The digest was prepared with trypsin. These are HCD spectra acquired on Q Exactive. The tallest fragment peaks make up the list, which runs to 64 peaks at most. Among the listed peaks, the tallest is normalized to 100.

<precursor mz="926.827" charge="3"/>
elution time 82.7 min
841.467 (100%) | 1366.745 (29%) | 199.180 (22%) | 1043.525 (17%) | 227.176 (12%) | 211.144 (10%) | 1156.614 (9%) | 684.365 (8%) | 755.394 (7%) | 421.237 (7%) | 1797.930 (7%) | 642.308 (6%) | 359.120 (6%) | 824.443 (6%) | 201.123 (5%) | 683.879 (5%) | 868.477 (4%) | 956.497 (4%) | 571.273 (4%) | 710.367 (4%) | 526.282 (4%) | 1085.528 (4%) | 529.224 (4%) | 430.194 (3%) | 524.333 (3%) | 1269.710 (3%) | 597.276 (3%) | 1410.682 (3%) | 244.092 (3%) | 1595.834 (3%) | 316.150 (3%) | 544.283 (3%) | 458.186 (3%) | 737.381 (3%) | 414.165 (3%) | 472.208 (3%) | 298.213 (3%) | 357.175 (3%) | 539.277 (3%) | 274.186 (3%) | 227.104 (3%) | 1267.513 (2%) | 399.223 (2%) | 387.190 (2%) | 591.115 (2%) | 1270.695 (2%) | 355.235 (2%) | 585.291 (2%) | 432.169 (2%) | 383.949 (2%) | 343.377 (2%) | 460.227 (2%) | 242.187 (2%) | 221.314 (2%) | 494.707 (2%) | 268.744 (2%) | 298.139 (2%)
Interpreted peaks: 274.186: y2 +VR | 524.333: y4 +HL | 841.467: y7 +PGY | 421.237: y7^2 | 956.497: y8 +D | 1043.525: y9 +S | 1156.614: y10 +I | 1269.710: y11 +L | 1366.745: y12 +P | 683.879: y12^2 | 1595.834: y15 +AGT | 1797.930: y17 +SD | 227.176: b2 +LL | 298.213: b3 +A | 355.235: b4 +G | 585.291: b6 +DD | 684.365: b7 +V | 755.394: b8 +A | 868.477: b9 +L | 824.443: y7-NH3 | 737.381: b8-H2O | 199.180: a2 | 201.123: int. IS | 211.144: int. PL | 244.092: int. AGD | 298.139: int. ISD-H2O | 316.150: int. ISD | 357.175: int. LAGD | 359.120: int. AGDD | 387.190: int. ISDA | 399.223: int. DVAL
Potential peptides:
1. LLAGDDVALISDAGTPLISDPGYHLVR - 0.99
PTMs: none
Formula: C124H200N32O40
Neutral mass: 2777.459 Da
Order not shown by the fragments: S11-D12, A13-T15, P21-Y23, H24-L25, V26-R27